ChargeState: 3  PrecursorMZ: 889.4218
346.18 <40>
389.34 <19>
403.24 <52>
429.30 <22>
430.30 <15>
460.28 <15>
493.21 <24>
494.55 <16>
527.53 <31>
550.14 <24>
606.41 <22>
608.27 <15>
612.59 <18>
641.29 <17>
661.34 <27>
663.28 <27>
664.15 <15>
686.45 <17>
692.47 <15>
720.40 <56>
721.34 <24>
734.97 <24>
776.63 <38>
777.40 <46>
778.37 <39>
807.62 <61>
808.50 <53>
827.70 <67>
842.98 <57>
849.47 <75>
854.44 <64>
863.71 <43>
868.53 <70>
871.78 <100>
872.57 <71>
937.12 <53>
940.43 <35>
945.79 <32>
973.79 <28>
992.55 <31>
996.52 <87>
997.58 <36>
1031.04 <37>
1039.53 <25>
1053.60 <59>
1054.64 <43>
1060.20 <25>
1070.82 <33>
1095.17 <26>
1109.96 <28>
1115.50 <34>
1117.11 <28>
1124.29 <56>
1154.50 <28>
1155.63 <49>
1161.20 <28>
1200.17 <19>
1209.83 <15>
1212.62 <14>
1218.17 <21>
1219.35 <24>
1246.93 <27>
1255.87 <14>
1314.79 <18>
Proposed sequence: YIHLNE[Carbamidomethyl]LLTNDESAFENLM[Oxidation]GNR
Confidence: 0.45
Next best: YIH[Carbamidomethyl]LNELLTNDESAFENLM[Oxidation]GNR (0.20); [Carbamidomethyl]-YIHLNELLTNDESAFENLM[Oxidation]GNR (0.10)
Observed mass: 2665.244 Da
Fragment assignments, taking the likeliest candidate: y3 +GNR (346.18) | y4 +M[Oxidation] (493.21) | y5 +L (606.41) | y6 +N (720.40) | y7 +E (849.47) | y8 +F (996.52) | y10 +SA (1154.50) | y14^2 (807.62) | y18^2 (1070.82) | b5 (641.29) | b7 +E[Carbamidomethyl]L (940.43) | b8 +L (1053.60) | b8^2 (527.53) | b11^2 +TND (692.47) | b17^2 (1031.04) | b19^2 +LM[Oxidation] (1161.20) | b21^2 +GN (1246.93) | y6 13C (721.34) | y8 13C (997.58) | b8 13C (1054.64)

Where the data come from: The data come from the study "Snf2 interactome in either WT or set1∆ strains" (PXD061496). The material is from Saccharomyces cerevisiae. The sample: material: Snf2-GFP affinity purification; extract: GFP nanobody pull-down, in-gel trypsin digest. Proteins were cut into peptides with trypsin. Spectra from Orbitrap Fusion. MS2 resolution: low (0.5 m/z tolerance).